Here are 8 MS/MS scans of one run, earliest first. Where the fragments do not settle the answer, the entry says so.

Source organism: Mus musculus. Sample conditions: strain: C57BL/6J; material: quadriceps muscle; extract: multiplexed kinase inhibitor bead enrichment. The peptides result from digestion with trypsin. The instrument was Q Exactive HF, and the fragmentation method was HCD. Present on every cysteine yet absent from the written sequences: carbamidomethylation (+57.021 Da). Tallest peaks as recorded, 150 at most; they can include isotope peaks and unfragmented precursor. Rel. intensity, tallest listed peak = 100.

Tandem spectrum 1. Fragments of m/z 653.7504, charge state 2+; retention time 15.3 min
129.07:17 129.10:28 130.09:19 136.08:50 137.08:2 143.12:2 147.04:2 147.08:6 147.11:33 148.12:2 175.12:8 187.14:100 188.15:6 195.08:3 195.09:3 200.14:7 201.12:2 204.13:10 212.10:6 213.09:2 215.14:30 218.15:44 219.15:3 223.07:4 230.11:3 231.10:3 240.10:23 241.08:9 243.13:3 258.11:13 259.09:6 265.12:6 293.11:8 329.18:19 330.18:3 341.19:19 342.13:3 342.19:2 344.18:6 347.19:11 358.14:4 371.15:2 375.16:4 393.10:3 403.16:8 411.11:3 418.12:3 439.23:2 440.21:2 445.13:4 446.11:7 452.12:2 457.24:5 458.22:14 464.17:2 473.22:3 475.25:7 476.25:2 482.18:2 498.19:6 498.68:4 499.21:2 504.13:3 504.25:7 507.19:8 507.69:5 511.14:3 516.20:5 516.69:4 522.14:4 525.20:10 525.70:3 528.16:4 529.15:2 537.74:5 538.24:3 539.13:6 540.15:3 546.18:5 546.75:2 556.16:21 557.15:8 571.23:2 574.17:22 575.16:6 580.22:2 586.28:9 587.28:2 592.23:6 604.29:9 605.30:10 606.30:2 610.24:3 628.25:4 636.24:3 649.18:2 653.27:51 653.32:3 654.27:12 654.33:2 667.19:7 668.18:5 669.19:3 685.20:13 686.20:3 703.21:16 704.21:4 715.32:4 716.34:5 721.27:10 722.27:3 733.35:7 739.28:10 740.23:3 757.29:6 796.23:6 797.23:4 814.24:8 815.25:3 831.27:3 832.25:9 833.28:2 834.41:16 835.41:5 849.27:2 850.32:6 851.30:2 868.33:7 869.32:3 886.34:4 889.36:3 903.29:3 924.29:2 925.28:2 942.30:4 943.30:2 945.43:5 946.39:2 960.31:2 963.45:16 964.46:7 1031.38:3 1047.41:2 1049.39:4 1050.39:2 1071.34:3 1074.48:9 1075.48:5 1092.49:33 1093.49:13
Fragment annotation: {"129.10": "y1-H2O", "130.09": "y1-NH3", "136.08": "Y immonium", "137.08": "Y immonium isotope", "147.11": "y1", "148.12": "y1 isotope", "200.14": "y2-H2O", "201.12": "y2-NH3", "218.15": "y2", "219.15": "y2 isotope", "230.11": "a2", "231.10": "int. EE-CO", "240.10": "b2-H2O", "241.08": "b2-NH3", "258.11": "b2", "259.09": "int. EE", "329.18": "y3-H2O", "330.18": "y3-H2O isotope", "347.19": "y3", "403.16": "b3-H2O", "445.13": "int. QYE[+23.9581]", "446.11": "int. YE[+23.9581]E", "457.24": "y4-H2O", "458.22": "y4-NH3", "475.25": "y4", "476.25": "y4 isotope", "516.20": "y8-H2O++", "516.69": "y8-H2O++ isotope", "525.20": "y8++", "525.70": "y8++ isotope", "540.15": "int. E[+23.9581]EEQ", "546.18": "a4", "556.16": "b4-H2O", "557.15": "b4-NH3", "574.17": "b4", "580.22": "y9-H2O++", "586.28": "y5-H2O", "587.28": "y5-H2O isotope", "604.29": "y5", "685.20": "b5-H2O", "703.21": "b5", "704.21": "b5 isotope", "715.32": "y6-H2O", "814.24": "b6-H2O", "815.25": "b6-H2O isotope", "832.25": "b6", "868.33": "y7-H2O", "942.30": "b7-H2O", "960.31": "b7", "1031.38": "y8-H2O", "1049.39": "y8", "1050.39": "y8 isotope", "1071.34": "b8-H2O"}
Rank 1: EQYEEEQEAK plus an aluminium ion in place of three protons (+23.958 Da), site not determined 90%

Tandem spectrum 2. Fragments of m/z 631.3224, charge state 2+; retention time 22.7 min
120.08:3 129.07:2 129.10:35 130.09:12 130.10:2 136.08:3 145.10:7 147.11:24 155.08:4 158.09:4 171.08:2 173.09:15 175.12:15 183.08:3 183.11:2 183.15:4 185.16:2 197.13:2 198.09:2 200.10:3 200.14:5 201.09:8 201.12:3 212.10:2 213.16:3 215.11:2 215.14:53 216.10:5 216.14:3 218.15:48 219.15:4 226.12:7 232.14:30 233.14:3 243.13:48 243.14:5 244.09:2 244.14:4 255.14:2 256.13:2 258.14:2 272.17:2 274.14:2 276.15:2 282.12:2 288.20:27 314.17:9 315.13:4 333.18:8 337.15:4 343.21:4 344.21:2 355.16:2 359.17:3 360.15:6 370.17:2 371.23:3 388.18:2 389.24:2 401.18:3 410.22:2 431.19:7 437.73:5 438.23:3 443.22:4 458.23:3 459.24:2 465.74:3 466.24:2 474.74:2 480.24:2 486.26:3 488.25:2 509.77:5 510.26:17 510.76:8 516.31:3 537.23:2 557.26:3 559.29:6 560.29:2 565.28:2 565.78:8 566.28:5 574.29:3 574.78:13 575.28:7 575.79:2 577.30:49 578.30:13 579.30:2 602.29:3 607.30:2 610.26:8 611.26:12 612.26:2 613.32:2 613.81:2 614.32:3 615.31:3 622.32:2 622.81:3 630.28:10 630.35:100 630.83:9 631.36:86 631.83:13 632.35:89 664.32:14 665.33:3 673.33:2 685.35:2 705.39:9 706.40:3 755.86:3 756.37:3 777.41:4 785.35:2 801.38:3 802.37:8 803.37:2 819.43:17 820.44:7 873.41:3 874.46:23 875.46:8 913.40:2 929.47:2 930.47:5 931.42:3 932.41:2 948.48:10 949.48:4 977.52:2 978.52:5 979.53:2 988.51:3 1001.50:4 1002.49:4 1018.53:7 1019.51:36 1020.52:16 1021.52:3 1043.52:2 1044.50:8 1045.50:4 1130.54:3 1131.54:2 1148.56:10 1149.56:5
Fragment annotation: {"120.08": "F immonium", "129.10": "y1-H2O", "130.09": "y1-NH3", "130.10": "y1-H2O isotope", "147.11": "y1", "173.09": "int. EA-CO", "183.08": "int. EA-H2O", "200.14": "y2-H2O", "201.09": "int. EA", "201.12": "y2-NH3", "215.14": "a2", "216.10": "int. Q[+0.9840]N-CO", "216.14": "a2 isotope", "218.15": "y2", "219.15": "y2 isotope", "243.13": "b2", "243.14": "int. NK", "244.09": "int. Q[+0.9840]N", "244.14": "b2 isotope", "314.17": "b3", "315.13": "int. AQ[+0.9840]N", "333.18": "y3", "360.15": "int. PFD", "410.22": "y7++", "431.19": "int. PFDA", "465.74": "y8-H2O++", "466.24": "y8-H2O++ isotope", "474.74": "y8++", "480.24": "y4", "488.25": "int. KPFD", "510.26": "y9++", "510.76": "y9++ isotope", "557.26": "b5", "559.29": "y5-H2O", "560.29": "y5-H2O isotope", "565.78": "y10-H2O++", "566.28": "y10-H2O++ isotope", "574.78": "y10++", "575.28": "y10++ isotope", "575.79": "y10++ 2nd isotope", "577.30": "y5", "578.30": "y5 isotope", "579.30": "y5 2nd isotope", "622.32": "prec-H2O++", "622.81": "prec-NH3++", "685.35": "b6", "705.39": "y6", "706.40": "y6 isotope", "819.43": "y7", "820.44": "y7 isotope", "929.47": "b8", "930.47": "y8-H2O", "948.48": "y8", "949.48": "y8 isotope", "1001.50": "y9-H2O", "1002.49": "y9-NH3", "1019.51": "y9", "1020.52": "y9 isotope", "1021.52": "y9 2nd isotope", "1044.50": "b9", "1045.50": "b9 isotope", "1130.54": "y10-H2O", "1131.54": "y10-H2O isotope", "1148.56": "y10", "1149.56": "y10 isotope"}
Rank 1: IEAQ[+0.9840]NKPFDAK 99%
Calculated mass: 1260.6350 Da
Intensity explained: 49%

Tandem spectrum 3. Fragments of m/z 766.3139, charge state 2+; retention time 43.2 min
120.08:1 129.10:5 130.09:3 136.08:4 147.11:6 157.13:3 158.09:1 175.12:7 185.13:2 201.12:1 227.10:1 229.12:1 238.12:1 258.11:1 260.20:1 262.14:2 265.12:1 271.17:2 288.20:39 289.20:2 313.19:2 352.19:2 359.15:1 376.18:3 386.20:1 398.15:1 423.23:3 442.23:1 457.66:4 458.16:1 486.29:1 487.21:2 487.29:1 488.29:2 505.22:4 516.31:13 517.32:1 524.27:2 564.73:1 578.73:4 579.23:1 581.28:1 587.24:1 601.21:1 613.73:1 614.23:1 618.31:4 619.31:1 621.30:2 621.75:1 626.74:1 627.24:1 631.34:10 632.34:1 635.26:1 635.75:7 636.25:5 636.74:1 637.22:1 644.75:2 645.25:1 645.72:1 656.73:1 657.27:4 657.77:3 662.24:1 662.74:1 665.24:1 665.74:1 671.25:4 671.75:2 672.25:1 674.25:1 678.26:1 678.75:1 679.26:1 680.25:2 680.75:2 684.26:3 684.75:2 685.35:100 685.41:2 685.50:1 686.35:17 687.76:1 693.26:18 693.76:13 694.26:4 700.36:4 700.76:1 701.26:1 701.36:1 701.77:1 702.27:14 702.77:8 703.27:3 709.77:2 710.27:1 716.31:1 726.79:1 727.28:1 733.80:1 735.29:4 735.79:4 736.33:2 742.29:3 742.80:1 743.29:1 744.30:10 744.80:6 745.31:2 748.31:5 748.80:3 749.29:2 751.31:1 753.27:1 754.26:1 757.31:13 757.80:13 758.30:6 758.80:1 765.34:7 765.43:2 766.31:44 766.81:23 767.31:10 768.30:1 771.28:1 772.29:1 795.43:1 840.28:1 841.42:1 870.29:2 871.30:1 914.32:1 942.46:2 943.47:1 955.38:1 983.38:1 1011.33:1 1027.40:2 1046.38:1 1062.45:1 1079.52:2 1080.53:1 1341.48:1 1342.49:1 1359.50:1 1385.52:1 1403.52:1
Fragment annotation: {"129.10": "y1-H2O", "130.09": "y1-NH3", "147.11": "y1", "157.13": "a2", "185.13": "b2", "262.14": "y2", "313.19": "b3", "359.15": "y3-NH3", "376.18": "y3", "442.23": "b4", "487.21": "y4-H2O", "505.22": "y4", "618.31": "y5", "619.31": "y5 isotope", "665.24": "y11-H2O++", "665.74": "y11-NH3++", "674.25": "y11++", "700.76": "y12-H2O++", "701.26": "y12-NH3++", "701.77": "y12-NH3++ isotope", "709.77": "y12++", "710.27": "y12++ isotope", "753.27": "y6-H2O", "754.26": "y6-NH3", "757.31": "prec-H2O++", "757.80": "prec-H2O++ isotope", "758.30": "prec-H2O++ 2nd isotope", "758.80": "prec-H2O++ 3rd isotope", "766.31": "prec++", "766.81": "prec++ isotope", "767.31": "prec++ 2nd isotope", "771.28": "y6", "914.32": "b8", "1027.40": "b9", "1385.52": "b12"}
Rank 1: LAQESTMDIENDK plus a calcium ion in place of two protons (+37.947 Da), site not determined 75%

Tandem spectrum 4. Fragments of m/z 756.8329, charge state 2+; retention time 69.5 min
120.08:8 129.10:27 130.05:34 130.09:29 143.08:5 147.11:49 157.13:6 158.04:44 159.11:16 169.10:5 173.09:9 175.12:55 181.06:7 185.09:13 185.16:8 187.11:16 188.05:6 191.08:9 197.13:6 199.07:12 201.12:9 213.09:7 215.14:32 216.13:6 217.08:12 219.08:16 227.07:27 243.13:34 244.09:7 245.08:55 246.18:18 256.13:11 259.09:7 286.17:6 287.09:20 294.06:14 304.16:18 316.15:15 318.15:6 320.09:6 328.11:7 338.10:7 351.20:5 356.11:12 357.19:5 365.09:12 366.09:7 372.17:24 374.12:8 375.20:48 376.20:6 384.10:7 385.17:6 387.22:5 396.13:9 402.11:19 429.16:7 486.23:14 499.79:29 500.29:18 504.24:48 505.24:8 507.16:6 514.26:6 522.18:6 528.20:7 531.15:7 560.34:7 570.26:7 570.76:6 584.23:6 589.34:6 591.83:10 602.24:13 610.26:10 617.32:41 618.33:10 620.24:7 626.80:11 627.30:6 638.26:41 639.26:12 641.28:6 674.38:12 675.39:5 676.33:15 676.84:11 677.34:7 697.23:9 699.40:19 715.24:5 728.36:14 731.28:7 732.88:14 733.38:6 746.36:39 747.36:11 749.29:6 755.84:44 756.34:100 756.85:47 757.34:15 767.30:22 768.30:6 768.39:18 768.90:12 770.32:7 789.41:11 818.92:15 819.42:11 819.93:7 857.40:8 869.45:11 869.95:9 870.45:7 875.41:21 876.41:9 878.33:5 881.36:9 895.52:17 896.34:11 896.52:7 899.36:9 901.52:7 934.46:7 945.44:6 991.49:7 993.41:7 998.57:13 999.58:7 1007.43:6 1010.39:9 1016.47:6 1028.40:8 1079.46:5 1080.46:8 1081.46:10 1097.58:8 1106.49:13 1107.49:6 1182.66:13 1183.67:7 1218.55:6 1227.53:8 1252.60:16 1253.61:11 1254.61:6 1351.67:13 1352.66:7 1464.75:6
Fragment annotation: {"175.12": "y1", "215.14": "a2", "243.13": "b2", "304.16": "y2", "357.19": "y3-H2O", "372.17": "b3", "375.20": "y3", "376.20": "y3 isotope", "396.13": "int. ELE[+23.9581]", "486.23": "y4-H2O", "504.24": "y4", "505.24": "y4 isotope", "610.26": "a5", "617.32": "y5", "618.33": "y5 isotope", "620.24": "b5-H2O", "638.26": "b5", "639.26": "b5 isotope", "728.36": "y6-H2O", "746.36": "y6", "749.29": "b6-H2O", "767.30": "b6", "768.30": "b6 isotope", "857.40": "y7-H2O", "875.41": "y7", "876.41": "y7 isotope", "878.33": "b7-H2O", "896.34": "b7", "1010.39": "y8-H2O", "1028.40": "y8"}
Rank 1: IEELEEEIEAER with an aluminium ion in place of three protons (+23.958 Da) (unlocalised) 45% / IEELEEELEAER with an aluminium ion in place of three protons (+23.958 Da); the site is not settled 45%
The sequence fits with Ile and with Leu.

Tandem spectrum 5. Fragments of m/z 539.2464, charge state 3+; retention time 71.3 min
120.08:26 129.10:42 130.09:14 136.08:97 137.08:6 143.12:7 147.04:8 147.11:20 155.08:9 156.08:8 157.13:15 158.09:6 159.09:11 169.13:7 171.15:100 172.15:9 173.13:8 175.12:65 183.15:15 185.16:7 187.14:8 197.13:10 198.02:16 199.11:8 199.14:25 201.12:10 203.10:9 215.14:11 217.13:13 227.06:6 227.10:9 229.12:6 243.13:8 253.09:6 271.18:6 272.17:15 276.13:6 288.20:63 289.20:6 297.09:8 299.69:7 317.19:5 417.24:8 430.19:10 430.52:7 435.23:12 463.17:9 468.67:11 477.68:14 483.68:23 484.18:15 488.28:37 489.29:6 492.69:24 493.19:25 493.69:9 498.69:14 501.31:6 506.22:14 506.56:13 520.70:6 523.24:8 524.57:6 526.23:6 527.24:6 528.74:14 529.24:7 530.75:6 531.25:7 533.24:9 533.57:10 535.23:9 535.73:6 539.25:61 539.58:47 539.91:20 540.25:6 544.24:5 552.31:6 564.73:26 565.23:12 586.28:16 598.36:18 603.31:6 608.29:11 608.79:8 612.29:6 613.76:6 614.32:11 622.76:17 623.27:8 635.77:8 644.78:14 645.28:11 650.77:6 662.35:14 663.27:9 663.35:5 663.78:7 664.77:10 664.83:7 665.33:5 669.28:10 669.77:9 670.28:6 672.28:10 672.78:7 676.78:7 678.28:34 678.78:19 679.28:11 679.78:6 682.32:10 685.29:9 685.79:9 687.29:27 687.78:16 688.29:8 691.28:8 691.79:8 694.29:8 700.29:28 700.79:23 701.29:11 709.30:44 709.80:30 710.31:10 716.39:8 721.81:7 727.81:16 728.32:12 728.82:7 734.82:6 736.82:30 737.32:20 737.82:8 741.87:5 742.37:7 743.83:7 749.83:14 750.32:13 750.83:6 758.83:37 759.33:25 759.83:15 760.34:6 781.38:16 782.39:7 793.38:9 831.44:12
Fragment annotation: no ion series assigned
Rank 1: unassigned

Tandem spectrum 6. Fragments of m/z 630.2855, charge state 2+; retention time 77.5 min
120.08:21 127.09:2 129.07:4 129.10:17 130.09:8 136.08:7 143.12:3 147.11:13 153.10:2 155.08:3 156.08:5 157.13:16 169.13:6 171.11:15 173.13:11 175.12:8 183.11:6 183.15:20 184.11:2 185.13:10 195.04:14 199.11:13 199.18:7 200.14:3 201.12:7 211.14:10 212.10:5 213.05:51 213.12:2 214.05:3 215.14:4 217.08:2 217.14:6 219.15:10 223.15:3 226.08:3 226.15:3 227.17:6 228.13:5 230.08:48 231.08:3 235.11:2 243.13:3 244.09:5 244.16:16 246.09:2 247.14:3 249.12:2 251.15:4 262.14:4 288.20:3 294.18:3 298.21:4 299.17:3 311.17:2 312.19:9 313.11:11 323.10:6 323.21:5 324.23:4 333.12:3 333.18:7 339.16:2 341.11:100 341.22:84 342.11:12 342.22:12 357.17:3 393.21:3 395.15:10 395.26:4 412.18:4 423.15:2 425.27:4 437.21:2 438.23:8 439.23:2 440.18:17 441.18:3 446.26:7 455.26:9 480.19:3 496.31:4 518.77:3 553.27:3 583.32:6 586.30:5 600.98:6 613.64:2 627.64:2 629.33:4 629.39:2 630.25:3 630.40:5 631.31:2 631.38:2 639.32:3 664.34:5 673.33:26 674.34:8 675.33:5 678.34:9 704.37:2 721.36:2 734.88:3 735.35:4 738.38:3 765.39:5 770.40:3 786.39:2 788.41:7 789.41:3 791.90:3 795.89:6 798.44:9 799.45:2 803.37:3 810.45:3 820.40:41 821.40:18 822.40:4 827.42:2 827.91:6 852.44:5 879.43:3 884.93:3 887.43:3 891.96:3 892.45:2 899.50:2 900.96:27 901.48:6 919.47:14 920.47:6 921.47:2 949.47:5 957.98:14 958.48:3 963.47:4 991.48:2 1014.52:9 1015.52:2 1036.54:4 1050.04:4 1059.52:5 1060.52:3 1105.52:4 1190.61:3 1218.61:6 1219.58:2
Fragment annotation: {"120.08": "F immonium", "129.10": "y1-H2O", "130.09": "y1-NH3", "147.11": "y1", "184.11": "int. NP-CO", "195.04": "b2-H2O", "200.14": "int. QV-CO", "212.10": "int. NP", "213.05": "b2", "214.05": "b2 isotope", "219.15": "int. VF-CO", "226.15": "y2-H2O", "228.13": "int. QV", "235.11": "int. FS", "244.09": "int. DQ", "244.16": "y2", "246.09": "int. MN", "247.14": "int. VF", "313.11": "a3", "323.10": "b3-H2O", "323.21": "y3-H2O", "333.12": "int. SMN", "341.11": "b3", "341.22": "y3", "342.11": "b3 isotope", "342.22": "y3 isotope", "412.18": "a4", "423.15": "b4-NH3", "438.23": "y4-NH3", "439.23": "y4-NH3 isotope", "440.18": "b4", "441.18": "b4 isotope", "455.26": "y4", "480.19": "int. FSMN", "586.30": "y5", "673.33": "y6", "674.34": "y6 isotope", "803.37": "y7-NH3", "820.40": "y7", "821.40": "y7 isotope", "822.40": "y7 2nd isotope", "919.47": "y8", "920.47": "y8 isotope", "921.47": "y8 2nd isotope"}
Rank 1: D[-18.0106]DQVFSMNPPK 45% / DD[-18.0106]QVFSMNPPK 45%
Positional isomers that this scan does not fully resolve.

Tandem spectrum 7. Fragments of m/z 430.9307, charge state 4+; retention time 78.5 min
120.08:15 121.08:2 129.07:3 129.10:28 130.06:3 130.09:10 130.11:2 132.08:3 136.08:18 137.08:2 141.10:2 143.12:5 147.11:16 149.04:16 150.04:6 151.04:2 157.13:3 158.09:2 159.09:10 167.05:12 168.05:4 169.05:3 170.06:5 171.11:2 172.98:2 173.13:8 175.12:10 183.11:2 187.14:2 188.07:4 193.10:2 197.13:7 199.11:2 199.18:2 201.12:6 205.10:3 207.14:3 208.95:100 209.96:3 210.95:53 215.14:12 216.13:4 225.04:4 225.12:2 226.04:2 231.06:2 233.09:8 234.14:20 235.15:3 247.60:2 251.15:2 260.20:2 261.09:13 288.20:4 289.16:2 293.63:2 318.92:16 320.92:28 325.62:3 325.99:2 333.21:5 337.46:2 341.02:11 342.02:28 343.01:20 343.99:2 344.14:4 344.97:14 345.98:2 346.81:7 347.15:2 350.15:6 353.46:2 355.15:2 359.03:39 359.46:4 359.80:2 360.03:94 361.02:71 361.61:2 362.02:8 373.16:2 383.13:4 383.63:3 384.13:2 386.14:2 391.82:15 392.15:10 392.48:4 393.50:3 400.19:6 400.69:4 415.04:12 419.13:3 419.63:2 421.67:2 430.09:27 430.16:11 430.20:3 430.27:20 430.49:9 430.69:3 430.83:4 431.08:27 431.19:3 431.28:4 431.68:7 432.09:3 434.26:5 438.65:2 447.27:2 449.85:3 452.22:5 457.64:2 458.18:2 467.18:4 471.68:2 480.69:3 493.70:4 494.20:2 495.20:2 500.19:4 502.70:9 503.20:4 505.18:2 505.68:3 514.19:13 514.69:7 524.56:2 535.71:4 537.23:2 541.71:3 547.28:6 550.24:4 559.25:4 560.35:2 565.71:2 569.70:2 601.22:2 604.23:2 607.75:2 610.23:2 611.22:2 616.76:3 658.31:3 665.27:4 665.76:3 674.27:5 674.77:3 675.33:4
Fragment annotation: {"129.10": "y1-H2O", "130.09": "y1-NH3", "130.11": "y1-H2O isotope", "147.11": "y1", "216.13": "y2-H2O", "233.09": "a2", "234.14": "y2", "235.15": "y2 isotope", "261.09": "b2", "333.21": "y3", "434.26": "y4", "458.18": "y8-H2O++", "467.18": "y8++", "493.70": "y9-H2O++", "494.20": "y9-H2O++ isotope", "502.70": "y9++", "503.20": "y9++ isotope", "550.24": "y10-H2O++", "559.25": "y10++", "604.23": "b5", "607.75": "y11-H2O++", "616.76": "y11++", "665.27": "y12-H2O++", "665.76": "y12-H2O++ isotope", "674.27": "y12++", "674.77": "y12++ isotope"}
Rank 1: MEIDDLASNMETVSK + a calcium ion in place of two protons (+37.947 Da) (site open) 40%

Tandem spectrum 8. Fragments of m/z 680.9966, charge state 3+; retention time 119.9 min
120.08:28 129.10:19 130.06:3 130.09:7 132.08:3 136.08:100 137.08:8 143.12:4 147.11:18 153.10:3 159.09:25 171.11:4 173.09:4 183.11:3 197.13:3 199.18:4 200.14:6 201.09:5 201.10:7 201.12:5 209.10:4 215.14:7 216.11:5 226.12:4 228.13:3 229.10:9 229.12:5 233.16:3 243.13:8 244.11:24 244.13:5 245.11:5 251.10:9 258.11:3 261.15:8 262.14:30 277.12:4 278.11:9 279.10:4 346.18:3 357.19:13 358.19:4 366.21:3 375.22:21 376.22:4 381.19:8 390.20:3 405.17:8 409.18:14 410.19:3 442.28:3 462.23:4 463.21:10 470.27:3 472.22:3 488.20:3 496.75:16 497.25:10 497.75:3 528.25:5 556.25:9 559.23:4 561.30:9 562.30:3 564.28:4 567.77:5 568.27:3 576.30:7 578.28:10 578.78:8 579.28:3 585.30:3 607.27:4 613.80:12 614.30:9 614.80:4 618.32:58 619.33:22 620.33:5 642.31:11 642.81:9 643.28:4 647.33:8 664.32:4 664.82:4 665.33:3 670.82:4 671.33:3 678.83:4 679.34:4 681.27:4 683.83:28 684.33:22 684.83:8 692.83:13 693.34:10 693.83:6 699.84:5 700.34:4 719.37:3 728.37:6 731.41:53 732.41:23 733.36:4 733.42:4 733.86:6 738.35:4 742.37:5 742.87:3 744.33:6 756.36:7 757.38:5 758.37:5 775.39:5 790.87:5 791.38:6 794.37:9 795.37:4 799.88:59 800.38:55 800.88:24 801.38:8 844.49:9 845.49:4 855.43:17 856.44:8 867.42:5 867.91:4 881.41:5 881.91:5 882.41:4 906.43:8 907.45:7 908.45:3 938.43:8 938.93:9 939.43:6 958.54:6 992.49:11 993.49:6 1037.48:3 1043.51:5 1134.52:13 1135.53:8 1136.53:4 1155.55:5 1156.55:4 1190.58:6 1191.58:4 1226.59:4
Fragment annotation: {"120.08": "F immonium", "129.10": "y1-H2O", "130.09": "y1-NH3", "147.11": "y1", "215.14": "a2", "243.13": "b2", "244.13": "y2-H2O", "262.14": "y2", "390.20": "b3", "463.21": "y4", "567.77": "y10++", "568.27": "y10++ isotope", "576.30": "y5", "647.33": "y6", "775.39": "y7", "794.37": "b6", "795.37": "b6 isotope", "906.43": "y8", "907.45": "b7", "908.45": "b7 isotope", "1134.52": "y10", "1135.53": "y10 isotope", "1136.53": "y10 2nd isotope"}
Rank 1: IEFEQFLPMMQAISNN[+0.9840]K 60% / IEFEQFLPMMQAISN[+0.9840]NK 40%
Positional isomers that this scan does not fully resolve.